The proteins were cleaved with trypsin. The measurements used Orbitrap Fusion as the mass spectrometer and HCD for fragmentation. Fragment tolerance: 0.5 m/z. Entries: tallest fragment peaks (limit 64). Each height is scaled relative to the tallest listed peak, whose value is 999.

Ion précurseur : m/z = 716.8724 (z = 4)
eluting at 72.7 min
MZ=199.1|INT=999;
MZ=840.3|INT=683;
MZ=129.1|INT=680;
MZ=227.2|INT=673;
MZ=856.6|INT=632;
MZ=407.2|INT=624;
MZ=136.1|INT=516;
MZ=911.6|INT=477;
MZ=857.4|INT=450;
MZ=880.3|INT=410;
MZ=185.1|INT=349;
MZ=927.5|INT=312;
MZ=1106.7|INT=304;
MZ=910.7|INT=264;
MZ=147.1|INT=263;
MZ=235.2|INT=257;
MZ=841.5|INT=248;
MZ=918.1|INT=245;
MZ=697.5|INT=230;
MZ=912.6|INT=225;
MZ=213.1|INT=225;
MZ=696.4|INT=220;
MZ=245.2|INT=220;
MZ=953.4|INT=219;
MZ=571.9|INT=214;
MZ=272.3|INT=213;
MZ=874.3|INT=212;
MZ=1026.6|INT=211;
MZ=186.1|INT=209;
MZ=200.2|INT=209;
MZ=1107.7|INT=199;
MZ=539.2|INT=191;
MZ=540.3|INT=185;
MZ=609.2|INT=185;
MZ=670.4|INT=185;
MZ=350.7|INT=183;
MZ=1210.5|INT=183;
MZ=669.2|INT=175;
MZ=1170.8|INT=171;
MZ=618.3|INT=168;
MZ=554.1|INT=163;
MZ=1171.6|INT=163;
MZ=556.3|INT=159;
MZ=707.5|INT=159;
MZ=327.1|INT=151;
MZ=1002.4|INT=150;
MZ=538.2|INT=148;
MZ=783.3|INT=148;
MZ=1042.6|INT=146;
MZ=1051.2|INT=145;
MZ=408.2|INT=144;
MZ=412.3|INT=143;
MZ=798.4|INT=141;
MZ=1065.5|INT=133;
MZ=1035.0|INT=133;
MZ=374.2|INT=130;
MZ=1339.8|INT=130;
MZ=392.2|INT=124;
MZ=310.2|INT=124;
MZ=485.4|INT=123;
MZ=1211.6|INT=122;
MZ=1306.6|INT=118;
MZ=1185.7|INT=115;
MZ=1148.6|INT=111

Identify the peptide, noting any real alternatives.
{"LLANLKELEEPFEKEQIGSSAMPYK": "secure"}

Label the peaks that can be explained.
199.1 -> a2 | 840.3 -> y8 | 129.1 -> y1-H2O | 227.2 -> b2 | 856.6 -> y15^2 | 407.2 -> y3 | 136.1 -> immonium Y | 880.3 -> y23^3 | 1106.7 -> y19^2 | 147.1 -> y1 | 841.5 -> y8 M+1 | 696.4 -> y6 | 953.4 -> y9 | 539.2 -> y14^3 | 609.2 -> y5 | 1210.5 -> y11 | 1170.8 -> y20^2 | 327.1 -> b6^2 | 538.2 -> y4 | 783.3 -> y7 | 408.2 -> y3 M+1 | 412.3 -> b4 | 392.2 -> y7^2 or b7^2 | 310.2 -> y2 | 1211.6 -> y11 M+1

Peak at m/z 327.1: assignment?
Assignment for m/z 327.1: b6^2, i.e. the first 6 residues (LLANLK), charge 2+.